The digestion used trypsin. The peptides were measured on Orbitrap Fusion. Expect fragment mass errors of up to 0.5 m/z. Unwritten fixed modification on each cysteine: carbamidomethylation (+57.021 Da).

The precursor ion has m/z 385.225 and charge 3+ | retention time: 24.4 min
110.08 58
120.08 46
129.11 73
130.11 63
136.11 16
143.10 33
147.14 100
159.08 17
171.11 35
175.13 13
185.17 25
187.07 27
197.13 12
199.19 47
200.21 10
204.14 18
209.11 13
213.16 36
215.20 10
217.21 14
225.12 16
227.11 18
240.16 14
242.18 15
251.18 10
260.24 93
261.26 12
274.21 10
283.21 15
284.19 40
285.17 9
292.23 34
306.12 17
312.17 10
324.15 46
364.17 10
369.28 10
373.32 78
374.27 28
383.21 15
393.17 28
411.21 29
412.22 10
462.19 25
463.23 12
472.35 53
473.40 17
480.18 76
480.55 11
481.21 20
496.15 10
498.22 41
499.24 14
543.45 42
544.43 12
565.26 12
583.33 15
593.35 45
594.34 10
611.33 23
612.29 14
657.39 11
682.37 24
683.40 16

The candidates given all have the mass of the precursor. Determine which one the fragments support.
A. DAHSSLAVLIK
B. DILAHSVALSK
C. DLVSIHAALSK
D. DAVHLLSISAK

The answer is DAHSSLAVLIK, option A.

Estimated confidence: firm, 99%
Peak identities:
immonium H	110.08
y1-H2O	129.11
y1	147.14
a2	159.08
b2	187.07
y2-H2O	242.18
y2	260.24
b6^2 or b3-H2O	306.12
b3	324.15
y3	373.32
y3 isotope	374.27
b4-H2O	393.17
b4	411.21
b4 isotope	412.22
y4	472.35
y4 isotope	473.40
b5	498.22
b5 isotope	499.24
y5	543.45
y5 isotope	544.43
b6	611.33
b7	682.37